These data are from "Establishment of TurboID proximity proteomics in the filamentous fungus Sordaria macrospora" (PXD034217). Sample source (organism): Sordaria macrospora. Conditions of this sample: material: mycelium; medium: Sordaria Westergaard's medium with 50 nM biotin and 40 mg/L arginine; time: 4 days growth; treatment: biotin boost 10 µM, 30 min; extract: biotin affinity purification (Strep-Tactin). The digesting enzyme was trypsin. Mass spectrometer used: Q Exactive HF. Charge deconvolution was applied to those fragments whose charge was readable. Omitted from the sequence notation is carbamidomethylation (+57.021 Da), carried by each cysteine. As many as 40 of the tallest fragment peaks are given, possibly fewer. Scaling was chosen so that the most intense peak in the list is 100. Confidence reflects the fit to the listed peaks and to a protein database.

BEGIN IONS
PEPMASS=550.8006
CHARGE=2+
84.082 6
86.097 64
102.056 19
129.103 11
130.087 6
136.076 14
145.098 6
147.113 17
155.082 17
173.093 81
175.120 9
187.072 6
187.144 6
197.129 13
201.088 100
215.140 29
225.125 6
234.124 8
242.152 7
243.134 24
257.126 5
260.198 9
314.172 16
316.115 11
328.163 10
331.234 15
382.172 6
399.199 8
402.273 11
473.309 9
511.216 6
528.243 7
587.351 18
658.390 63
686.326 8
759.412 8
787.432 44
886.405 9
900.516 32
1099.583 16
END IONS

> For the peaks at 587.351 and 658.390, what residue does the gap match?
Observed 71.039, residue mass 71.037, matched to alanine (A).

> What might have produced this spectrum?
AELEANAAAIK 99%

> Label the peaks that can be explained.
{"Imm-K-NH3": 84.082, "Imm-L/I": 86.097, "Imm-E": 102.056, "y(1)-H2O": 129.103, "y(1)-NH3": 130.087, "y(1)": 147.113, "a(2)": 173.093, "b(2)": 201.088, "int. EL-CO": 215.140, "int. EL-H2O": 225.125, "int. EL": 243.134, "int. ANA": 257.126, "y(2)": 260.198, "b(3)": 314.172, "int. ANAA": 328.163, "y(3)": 331.234, "y(4)": 402.273, "y(5)": 473.309, "y(6)": 587.351, "y(7)": 658.390, "y(8)": 787.432, "y(9)": 900.516}

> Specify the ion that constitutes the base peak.
mz=201.088; ion=b(2); description=the first 2 residues (AE), charge 1+